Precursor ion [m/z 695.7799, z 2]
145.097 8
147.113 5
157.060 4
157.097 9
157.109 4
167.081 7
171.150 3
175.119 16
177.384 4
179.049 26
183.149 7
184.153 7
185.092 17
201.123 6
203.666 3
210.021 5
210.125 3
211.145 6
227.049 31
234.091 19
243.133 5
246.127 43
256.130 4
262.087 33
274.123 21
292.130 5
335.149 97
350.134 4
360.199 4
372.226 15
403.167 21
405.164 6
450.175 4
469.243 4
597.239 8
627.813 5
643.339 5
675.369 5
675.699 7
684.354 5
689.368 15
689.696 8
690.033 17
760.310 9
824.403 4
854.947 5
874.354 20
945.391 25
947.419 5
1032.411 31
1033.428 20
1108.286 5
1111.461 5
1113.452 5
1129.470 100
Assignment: TC[+57.0215]PSANYFDC[+57.0215]R (prob. 0.99)
Modified residues: carbamidomethylation on C2 and carbamidomethylation on C10
Formula: C57H83N17O20S2
Monoisotopic mass: 1389.5442 Da
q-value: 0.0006
Cleavage: one end was not made by the enzyme
Order not fixed by the main ion series: T1-C2
What each peak is:
  157.097 internal PS-CO
  157.109 y1-H2O
  167.081 internal PS-H2O
  175.119 y1
  185.092 internal PS
  234.091 a2
  256.130 internal PSA
  262.087 b2
  335.149 y2
  450.175 y3
  597.239 y4
  760.310 y5
  874.354 y6
  945.391 y7
  1032.411 y8
  1111.461 y9-H2O
  1129.470 y9

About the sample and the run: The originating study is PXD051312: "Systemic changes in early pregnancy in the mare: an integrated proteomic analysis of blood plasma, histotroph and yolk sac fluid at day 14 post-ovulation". The sample comes from Equus caballus. Enzyme: trypsin. The method of fragmentation was HCD.